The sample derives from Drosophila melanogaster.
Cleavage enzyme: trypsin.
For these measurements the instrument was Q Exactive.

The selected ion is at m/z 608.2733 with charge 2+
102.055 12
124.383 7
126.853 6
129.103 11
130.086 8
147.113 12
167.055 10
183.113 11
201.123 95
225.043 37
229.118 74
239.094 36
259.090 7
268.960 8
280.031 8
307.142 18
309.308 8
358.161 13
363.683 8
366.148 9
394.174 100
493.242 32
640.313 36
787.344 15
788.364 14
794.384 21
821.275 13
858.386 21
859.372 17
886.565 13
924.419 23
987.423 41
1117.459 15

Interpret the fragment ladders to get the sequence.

The precursor m/z of 608.2733 at charge 2+ translates to a neutral mass of 1214.532 Da.

y series | from C-terminus | start H2O + H+ (19.018):
y1 147.113: +128.095 = K
y2 307.142: +160.029 = C(+57.02)
y3 394.174: +87.032 = S
y4 493.242: +99.068 = V
y5 640.313: +147.071 = F
y6 787.344: +147.031 = M(+15.99)
y7 858.386: +71.042 = A
y8 987.423: +129.037 = E
Last y ion to MH+: 228.12 = a gap that fits D + L/I, or E + V (order open)

b ions in order from the N-terminus, measured from a proton (1.007):
b2 229.118: +228.111 = a gap that fits D + L/I, or E + V, or M + P (order open)
b3 358.161: +129.043 = E

These singly charged ions give only part of the sequence: (228.111 Da)EAM(ox)FVSC(cam)K.

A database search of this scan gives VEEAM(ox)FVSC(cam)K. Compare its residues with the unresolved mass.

The gap of 228.111 is VE, calculated 228.111.
Peptide mass: 1214.531 Da (calculated).

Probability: 0.99
Interpreted peaks:
| m/z | ion |
|---|---|
| 102.06 | imm E |
| 129.10 | y1-H2O |
| 130.09 | y1-NH3 |
| 147.11 | y1 |
| 201.12 | a2 |
| 229.12 | b2 |
| 259.09 | int EE |
| 307.14 | y2 |
| 358.16 | b3 |
| 366.15 | int AM(ox)F |
| 394.17 | y3 |
| 493.24 | y4 |
| 640.31 | y5 |
| 787.34 | y6 |
| 794.38 | y7-CH4SO |
| 858.39 | y7 |
| 987.42 | y8 |